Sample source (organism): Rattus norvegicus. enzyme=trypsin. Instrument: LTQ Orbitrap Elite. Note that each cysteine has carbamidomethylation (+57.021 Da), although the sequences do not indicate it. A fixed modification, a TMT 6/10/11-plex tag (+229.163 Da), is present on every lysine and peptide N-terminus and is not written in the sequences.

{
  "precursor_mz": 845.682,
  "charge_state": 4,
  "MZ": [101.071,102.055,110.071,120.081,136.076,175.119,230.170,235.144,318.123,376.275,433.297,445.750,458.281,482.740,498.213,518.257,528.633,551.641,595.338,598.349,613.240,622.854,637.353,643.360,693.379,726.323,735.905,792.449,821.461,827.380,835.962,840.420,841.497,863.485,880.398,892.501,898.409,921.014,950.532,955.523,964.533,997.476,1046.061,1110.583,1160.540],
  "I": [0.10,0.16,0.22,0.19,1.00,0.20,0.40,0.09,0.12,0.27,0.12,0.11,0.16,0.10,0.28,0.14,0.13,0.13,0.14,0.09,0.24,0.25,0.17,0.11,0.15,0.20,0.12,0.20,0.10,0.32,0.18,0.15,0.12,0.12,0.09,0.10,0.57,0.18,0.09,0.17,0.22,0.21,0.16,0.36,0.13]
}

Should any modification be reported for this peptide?
No, none to report.

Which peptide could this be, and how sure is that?
LDHYEKPELSLGSYEYVATLDYCR
How sure: 0.99

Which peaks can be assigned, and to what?
175.119 is y1, 498.213 is y3, 613.240 is y4, 726.323 is y5, 898.409 is y7, 997.476 is y8, 1160.540 is y9, 458.281 is b2, 595.338 is b3, 622.854 is b6^2, 735.905 is b8^2, 792.449 is b9^2, 528.633 is b9^3, 835.962 is b10^2, 892.501 is b11^2, 921.014 is b12^2, 964.533 is b13^2, 643.360 is b13^3, 1046.061 is b14^2, 1110.583 is b15^2, 318.123 is y2-NH3, 880.398 is y7-H2O, 955.523 is b13-H2O^2, 102.055 is E immonium, 110.071 is H immonium, 136.076 is Y immonium, 230.170 is whole tag

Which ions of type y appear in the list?
y1, y3, y4, y5, y7, y8 and y9.

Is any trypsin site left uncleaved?
Missed sites: 0.